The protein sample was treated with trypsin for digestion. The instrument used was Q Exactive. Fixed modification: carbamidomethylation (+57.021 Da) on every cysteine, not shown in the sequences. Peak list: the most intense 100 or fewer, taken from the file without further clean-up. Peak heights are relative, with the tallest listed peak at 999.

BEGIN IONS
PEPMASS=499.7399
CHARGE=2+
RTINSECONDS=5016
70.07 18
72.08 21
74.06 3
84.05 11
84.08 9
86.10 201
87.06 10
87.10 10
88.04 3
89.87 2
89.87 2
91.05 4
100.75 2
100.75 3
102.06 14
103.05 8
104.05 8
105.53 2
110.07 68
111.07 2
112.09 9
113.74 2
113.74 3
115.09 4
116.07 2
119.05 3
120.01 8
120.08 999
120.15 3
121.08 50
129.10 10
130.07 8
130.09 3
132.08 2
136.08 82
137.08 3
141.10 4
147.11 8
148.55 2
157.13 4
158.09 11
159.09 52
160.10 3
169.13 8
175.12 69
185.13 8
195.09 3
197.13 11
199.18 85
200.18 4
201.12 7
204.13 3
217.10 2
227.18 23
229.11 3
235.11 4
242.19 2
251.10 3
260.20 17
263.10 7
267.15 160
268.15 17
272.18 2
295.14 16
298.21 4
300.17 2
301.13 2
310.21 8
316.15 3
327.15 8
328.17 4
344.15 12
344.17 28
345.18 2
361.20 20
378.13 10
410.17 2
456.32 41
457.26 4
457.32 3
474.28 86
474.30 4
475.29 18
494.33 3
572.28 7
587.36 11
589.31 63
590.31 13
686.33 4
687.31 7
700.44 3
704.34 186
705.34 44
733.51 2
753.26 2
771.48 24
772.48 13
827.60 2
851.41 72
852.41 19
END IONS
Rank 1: FFDDLWR
Estimated probability: 95%
Also possible: FFDDIWR [5%]
Leucine and isoleucine cannot be told apart here.
Mods: none
Matched intensity: 77%
Cleavages seen: 6 of 6
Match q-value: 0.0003
Assignments for the leading candidate: 120.08 is F immonium, 86.10 is L/I immonium, 704.34 is y_5, 267.15 is a_2, 474.28 is y_3, 851.41 is y_6, 175.12 is y_1, 589.31 is y_4, 159.09 is W immonium, 121.08 is F immonium isotope, 705.34 is y_5 isotope, 344.17 is y_2-NH3, 361.20 is y_2, 852.41 is y_6 isotope, 475.29 is y_3 isotope, 268.15 is a_2 isotope, 295.14 is b_2, 590.31 is y_4 isotope, 344.15 is int. DDL, 158.09 is y_1-NH3, 87.10 is L/I immonium isotope, 378.13 is int. FDD, 112.09 is R-NH3 immonium, 687.31 is y_5-NH3, 263.10 is int. FD, 572.28 is y_4-NH3, 235.11 is int. FD-CO, 457.26 is y_3-NH3, 686.33 is y_5-H2O, 160.10 is W immonium isotope, 88.04 is D immonium, 410.17 is b_3, 345.18 is y_2-NH3 isotope, 272.18 is int. LW-CO, 300.17 is int. LW